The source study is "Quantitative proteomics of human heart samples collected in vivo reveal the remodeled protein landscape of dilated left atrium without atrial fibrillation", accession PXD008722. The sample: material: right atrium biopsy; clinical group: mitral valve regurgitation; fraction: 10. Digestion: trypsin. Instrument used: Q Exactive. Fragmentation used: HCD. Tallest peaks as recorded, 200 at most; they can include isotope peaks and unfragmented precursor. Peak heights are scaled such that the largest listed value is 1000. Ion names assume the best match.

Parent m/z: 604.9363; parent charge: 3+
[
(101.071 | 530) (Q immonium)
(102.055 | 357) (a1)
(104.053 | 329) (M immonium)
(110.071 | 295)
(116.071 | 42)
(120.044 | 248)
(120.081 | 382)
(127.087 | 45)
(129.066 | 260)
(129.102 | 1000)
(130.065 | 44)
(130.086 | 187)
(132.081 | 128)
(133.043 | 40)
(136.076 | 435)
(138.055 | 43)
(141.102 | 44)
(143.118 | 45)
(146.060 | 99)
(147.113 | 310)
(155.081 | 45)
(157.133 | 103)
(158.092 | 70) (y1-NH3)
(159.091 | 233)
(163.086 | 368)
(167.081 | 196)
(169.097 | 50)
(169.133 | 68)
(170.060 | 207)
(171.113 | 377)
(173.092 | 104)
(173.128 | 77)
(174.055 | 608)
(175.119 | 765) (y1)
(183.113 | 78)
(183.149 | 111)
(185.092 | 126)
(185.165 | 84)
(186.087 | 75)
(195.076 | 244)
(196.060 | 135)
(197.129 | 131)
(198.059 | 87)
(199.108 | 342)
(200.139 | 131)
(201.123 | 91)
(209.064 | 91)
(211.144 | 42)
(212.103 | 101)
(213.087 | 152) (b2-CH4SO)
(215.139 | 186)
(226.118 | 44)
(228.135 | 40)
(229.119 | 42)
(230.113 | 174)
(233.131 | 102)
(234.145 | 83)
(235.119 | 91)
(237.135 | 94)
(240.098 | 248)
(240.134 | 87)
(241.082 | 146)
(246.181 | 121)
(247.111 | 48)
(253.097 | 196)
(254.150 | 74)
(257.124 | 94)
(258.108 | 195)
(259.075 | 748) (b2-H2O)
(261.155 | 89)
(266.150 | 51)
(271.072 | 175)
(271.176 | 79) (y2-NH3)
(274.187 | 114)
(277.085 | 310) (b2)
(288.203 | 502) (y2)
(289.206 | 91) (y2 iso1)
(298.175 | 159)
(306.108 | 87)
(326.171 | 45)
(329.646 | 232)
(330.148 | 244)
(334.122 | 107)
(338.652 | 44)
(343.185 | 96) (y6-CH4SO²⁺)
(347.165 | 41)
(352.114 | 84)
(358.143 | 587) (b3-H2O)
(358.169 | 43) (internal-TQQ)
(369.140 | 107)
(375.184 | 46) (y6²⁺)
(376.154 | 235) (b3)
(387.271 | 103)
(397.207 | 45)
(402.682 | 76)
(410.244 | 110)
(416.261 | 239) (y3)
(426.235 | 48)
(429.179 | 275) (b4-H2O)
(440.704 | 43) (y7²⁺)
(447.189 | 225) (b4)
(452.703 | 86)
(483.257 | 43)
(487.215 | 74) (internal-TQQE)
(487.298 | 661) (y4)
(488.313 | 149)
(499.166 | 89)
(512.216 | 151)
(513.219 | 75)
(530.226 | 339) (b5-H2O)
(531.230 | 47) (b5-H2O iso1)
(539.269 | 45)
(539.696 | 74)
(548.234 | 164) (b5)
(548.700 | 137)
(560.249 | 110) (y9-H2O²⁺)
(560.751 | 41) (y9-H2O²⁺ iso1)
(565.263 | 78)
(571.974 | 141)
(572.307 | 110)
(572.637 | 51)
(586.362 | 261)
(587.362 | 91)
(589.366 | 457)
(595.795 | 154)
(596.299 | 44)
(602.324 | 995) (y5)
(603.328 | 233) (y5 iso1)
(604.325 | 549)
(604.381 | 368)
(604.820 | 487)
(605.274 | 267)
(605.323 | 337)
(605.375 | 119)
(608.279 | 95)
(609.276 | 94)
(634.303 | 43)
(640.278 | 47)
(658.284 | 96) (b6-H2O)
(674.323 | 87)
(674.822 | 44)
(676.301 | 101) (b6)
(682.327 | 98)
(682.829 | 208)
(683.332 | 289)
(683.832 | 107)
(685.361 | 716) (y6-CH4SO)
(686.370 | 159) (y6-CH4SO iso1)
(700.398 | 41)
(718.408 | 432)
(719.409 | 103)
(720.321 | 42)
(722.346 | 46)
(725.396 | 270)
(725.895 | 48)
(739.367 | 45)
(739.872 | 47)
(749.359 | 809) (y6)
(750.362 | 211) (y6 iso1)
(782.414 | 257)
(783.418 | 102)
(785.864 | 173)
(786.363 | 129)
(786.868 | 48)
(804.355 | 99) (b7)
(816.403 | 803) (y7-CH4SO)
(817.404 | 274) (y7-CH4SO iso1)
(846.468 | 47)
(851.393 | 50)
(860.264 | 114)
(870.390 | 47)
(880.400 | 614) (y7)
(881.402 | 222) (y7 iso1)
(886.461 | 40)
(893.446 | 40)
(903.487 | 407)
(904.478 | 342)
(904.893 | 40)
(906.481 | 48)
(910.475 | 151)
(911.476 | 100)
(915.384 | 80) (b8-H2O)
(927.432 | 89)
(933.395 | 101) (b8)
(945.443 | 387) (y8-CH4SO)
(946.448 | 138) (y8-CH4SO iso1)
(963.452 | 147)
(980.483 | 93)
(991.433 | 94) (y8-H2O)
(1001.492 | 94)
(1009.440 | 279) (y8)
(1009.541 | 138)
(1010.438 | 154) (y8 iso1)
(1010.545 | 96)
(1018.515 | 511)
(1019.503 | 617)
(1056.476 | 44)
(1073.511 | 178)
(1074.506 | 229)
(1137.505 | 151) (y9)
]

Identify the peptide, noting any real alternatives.
EM(+15.99)VATQQEMM(+15.99)DAQLR (0.98)

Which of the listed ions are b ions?
b2, b3, b4, b5, b6, b7 and b8.

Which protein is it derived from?
NADH dehydrogenase [ubiquinone] 1 beta subcomplex subunit 7 (NDUFB7, P17568), residues 38 to 52.

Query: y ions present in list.
y1, y2, y3, y4, y5, y6, y7, y8 and y9.